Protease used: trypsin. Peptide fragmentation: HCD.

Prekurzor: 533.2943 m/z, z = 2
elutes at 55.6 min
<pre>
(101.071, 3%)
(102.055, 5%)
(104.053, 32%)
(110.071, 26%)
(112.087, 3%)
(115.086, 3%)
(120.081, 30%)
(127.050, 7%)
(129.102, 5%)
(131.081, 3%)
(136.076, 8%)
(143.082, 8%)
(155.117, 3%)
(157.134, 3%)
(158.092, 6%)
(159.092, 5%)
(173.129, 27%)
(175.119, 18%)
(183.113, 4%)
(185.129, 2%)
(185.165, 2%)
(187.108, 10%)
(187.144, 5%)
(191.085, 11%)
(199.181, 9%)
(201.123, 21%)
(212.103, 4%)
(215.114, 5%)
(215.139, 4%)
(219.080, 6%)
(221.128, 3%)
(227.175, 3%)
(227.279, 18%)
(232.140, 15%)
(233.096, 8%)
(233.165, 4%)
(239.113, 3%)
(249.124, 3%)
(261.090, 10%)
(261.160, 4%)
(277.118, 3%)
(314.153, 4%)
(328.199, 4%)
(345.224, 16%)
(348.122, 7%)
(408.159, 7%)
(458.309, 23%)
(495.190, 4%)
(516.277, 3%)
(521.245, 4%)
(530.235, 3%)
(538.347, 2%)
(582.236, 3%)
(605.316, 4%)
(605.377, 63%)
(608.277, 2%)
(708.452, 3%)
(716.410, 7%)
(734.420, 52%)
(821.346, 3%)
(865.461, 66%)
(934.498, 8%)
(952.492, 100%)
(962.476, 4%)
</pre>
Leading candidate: ISMEFLIGR (prob. 85%); LSMEFLIGR (prob. 15%)
PTMs: none
Formula: C48H80N12O13S
Cleavages seen: 8 of 8
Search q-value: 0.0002
Order not fixed by the main ion series: none
Fragment assignments (top candidate):
<pre>
(101.071, 3%) <none>
(102.055, 5%) <imm(E)>
(104.053, 32%) <imm(M)>
(110.071, 26%) <none>
(112.087, 3%) <imm(R-NH3)>
(115.086, 3%) <none>
(120.081, 30%) <imm(F)>
(127.050, 7%) <none>
(129.102, 5%) <none>
(131.081, 3%) <none>
(136.076, 8%) <none>
(143.082, 8%) <none>
(155.117, 3%) <none>
(157.134, 3%) <none>
(158.092, 6%) <y1-NH3>
(159.092, 5%) <none>
(173.129, 27%) <a2>
(175.119, 18%) <y1>
(183.113, 4%) <b2-H2O>
(185.129, 2%) <none>
(185.165, 2%) <none>
(187.108, 10%) <none>
(187.144, 5%) <none>
(191.085, 11%) <int(SM-CO)>
(199.181, 9%) <int(LI-CO)>
(201.123, 21%) <b2>
(212.103, 4%) <none>
(215.114, 5%) <y2-NH3>
(215.139, 4%) <none>
(219.080, 6%) <int(SM)>
(221.128, 3%) <none>
(227.175, 3%) <int(LI)>
(227.279, 18%) <none>
(232.140, 15%) <y2>
(233.096, 8%) <int(ME-CO)>
(233.165, 4%) <int(FL-CO)>
(239.113, 3%) <none>
(249.124, 3%) <int(EF-CO)>
(261.090, 10%) <int(ME)>
(261.160, 4%) <int(FL)>
(277.118, 3%) <int(EF)>
(314.153, 4%) <b3-H2O>
(328.199, 4%) <y3-NH3>
(345.224, 16%) <y3>
(348.122, 7%) <int(SME)>
(408.159, 7%) <int(MEF)>
(458.309, 23%) <y4>
(495.190, 4%) <int(SMEF)>
(516.277, 3%) <none>
(521.245, 4%) <int(MEFL)>
(530.235, 3%) <none>
(538.347, 2%) <none>
(582.236, 3%) <none>
(605.316, 4%) <none>
(605.377, 63%) <y5>
(608.277, 2%) <b5>
(708.452, 3%) <none>
(716.410, 7%) <y6-H2O>
(734.420, 52%) <y6>
(821.346, 3%) <none>
(865.461, 66%) <y7>
(934.498, 8%) <none>
(952.492, 100%) <y8>
(962.476, 4%) <none>
</pre>